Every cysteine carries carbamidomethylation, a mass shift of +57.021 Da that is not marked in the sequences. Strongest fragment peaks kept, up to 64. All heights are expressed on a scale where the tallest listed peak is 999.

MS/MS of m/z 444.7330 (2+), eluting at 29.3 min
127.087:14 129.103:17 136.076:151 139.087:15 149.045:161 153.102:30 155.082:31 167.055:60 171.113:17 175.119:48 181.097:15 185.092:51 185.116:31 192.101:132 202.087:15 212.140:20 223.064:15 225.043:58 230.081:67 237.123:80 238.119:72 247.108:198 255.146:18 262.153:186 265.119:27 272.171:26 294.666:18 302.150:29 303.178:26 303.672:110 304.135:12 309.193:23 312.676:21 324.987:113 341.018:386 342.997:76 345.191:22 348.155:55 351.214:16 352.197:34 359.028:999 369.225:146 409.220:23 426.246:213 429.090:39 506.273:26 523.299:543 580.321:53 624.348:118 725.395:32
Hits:
1. YTTPGPPR (confidence 0.99)
PTMs: none; Calculated mass: 887.4501 Da; Share of listed intensity explained: 45%; Bonds covered: 7 of 7; Protein match: Dipeptidase 2 (DPEP2, Q9H4A9); Species: Homo sapiens; Neutral mass: 887.451 Da
Assigned peaks:
| m/z | ion |
|---|---|
| 175.12 | y1 |
| 272.17 | y2 |
| 369.23 | y3 |
| 426.25 | y4 |
| 523.30 | y5 |
| 262.15 | y5 2+ |
| 624.35 | y6 |
| 312.68 | y6 2+ |
| 725.40 | y7 |
| 265.12 | b2 |
| 255.15 | y2-NH3 |
| 351.21 | y3-H2O |
| 352.20 | y3-NH3 |
| 409.22 | y4-NH3 |
| 506.27 | y5-NH3 |
| 303.67 | y6-H2O 2+ |
| 247.11 | b2-H2O |
| 348.16 | b3-H2O |
| 237.12 | a2 |
| 127.09 | int PG-CO |
| 155.08 | int PG |
| 136.08 | Imm-Y |

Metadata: Derived from Homo sapiens. Fragmentation | HCD.